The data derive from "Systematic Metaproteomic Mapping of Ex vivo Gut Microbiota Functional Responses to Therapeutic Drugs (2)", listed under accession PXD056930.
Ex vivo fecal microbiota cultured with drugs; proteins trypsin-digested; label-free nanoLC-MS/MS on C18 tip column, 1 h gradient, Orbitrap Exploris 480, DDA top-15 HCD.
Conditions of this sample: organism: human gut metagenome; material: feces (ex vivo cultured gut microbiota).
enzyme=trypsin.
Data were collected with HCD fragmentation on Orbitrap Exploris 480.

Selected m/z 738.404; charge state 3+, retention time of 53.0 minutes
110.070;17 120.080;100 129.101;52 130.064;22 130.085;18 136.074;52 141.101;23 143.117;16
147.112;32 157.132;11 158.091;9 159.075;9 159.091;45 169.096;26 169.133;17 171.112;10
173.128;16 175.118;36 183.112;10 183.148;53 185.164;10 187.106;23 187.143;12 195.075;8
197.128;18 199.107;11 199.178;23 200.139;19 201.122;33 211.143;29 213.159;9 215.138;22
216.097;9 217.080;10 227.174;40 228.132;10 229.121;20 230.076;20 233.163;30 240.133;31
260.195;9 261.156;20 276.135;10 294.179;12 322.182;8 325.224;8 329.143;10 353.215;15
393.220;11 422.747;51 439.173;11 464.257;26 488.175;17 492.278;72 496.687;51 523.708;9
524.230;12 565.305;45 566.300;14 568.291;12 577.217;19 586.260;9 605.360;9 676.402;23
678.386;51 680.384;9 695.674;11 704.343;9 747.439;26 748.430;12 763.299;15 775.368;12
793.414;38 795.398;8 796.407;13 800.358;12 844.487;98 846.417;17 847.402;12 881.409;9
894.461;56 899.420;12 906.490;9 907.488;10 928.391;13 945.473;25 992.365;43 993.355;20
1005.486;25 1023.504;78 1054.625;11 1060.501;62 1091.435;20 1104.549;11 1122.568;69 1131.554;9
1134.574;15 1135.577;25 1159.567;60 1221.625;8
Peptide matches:
- LFFETHAVDVPIPAALPTFK (confidence 99%)
Calculated monoisotopic mass: 2212.1932 Da
Matched intensity: 33%
Backbone bonds with an ion: 13 of 19
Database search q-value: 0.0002
Observed mass: 2212.190 Da
Assigned peaks: 110.070 imm. H, 120.080 imm. F, 129.101 y1-H2O, 130.085 y1-NH3, 147.112 y1, 233.163 a2, 240.133 PAA internal, 261.156 b2, 294.179 y2, 353.215 IPAA internal, 422.747 y8^2, 492.278 y4, 605.360 y5, 676.402 y6, 747.439 y7, 775.368 b6, 844.487 y8, 846.417 b7, 945.473 b8, 1054.625 y10, 1060.501 b9, 1159.567 b10
Further peaks fit a co-eluting peptide: M(+15.99)KDDAWNDVVETDLTAAFR [z=3] - 175.118 y1, 276.135 b2, 322.182 y2, 393.220 y3, 464.257 y4, 565.305 y5, 678.386 y6, 763.299 b6, 793.414 y7, 894.461 y8, 992.365 b8, 1023.504 y9, 1091.435 b9, 1122.568 y10